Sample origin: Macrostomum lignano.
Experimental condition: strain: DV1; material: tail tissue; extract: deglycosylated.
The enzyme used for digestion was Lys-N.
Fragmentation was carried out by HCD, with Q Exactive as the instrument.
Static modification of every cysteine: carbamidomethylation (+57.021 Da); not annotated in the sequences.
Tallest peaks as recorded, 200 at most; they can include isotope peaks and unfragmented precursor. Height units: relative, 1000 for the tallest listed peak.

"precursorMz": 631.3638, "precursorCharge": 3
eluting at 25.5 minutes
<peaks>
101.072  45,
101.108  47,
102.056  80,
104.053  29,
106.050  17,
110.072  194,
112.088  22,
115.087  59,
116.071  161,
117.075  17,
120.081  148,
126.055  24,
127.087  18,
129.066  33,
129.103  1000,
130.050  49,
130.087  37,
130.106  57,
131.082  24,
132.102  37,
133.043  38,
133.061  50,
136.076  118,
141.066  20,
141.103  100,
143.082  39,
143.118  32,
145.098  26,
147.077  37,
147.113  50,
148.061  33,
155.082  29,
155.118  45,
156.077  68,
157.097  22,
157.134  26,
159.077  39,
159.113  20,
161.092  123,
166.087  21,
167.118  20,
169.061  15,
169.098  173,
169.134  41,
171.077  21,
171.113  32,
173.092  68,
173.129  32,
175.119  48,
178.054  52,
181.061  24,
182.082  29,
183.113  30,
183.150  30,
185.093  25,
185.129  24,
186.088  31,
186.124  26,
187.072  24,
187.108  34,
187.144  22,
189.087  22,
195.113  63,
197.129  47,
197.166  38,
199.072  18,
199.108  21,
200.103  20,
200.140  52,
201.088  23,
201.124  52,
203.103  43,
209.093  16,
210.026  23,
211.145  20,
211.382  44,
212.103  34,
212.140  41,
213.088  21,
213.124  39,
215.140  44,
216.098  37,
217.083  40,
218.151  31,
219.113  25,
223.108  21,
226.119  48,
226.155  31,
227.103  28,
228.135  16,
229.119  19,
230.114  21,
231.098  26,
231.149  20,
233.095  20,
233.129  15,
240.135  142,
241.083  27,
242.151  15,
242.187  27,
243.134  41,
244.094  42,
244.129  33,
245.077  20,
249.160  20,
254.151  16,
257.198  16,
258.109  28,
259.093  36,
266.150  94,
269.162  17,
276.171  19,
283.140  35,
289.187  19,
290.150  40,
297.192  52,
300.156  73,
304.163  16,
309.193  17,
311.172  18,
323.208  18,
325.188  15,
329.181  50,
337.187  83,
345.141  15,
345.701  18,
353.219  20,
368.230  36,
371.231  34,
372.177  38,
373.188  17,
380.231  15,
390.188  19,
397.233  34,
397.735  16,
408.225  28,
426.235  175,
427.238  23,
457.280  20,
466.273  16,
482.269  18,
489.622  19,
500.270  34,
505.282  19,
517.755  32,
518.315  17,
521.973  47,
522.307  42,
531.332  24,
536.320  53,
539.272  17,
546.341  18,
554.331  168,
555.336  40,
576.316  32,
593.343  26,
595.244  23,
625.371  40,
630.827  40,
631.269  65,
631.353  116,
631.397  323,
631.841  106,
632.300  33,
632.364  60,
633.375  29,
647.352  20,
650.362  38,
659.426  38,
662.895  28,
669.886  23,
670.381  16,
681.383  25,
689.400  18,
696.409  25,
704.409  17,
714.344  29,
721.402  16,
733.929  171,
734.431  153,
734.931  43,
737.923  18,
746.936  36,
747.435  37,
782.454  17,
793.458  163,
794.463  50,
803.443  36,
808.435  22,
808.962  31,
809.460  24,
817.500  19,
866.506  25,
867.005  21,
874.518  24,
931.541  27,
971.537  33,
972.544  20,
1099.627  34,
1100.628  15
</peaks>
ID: KKFAALSAGGPAKPAAPPAAA
Match confidence: 0.70
Not ruled out: KFAALSAGGPAKPAAPPAAAK - 0.20
Interpreted peaks under the best match:
- 101.108: a1
- 120.081: imm(F)
- 129.103: b2++
- 143.082: y2-H2O
- 161.092: y2
- 186.088: internal AGG
- 212.103: internal GGP
- 216.098: internal SAG
- 226.119: internal GPA
- 240.135: internal PAA
- 257.198: b2
- 266.150: internal APP
- 283.140: internal AGGP
- 290.150: internal FAA
- 297.192: internal PAK
- 311.172: y4-H2O
- 329.181: y4
- 337.187: internal PAAP
- 368.230: internal AKPA
- 397.233: y9++
- 397.735: y9++ M+1
- 426.235: y5
- 427.238: y5 M+1
- 466.273: b10++
- 536.320: internal PAKPAA
- 546.341: b5
- 659.426: b6
- 662.895: b14++
- 689.400: b15-H2O++
- 733.929: b16++
- 734.431: b16++ M+1
- 734.931: b16++ M+2
- 782.454: b17++
- 793.458: y9
- 794.463: y9 M+1
- 817.500: b8
- 866.506: b19++
- 867.005: b19++ M+1
- 874.518: b9
- 931.541: b10
- 1099.627: b12
- 1100.628: b12 M+1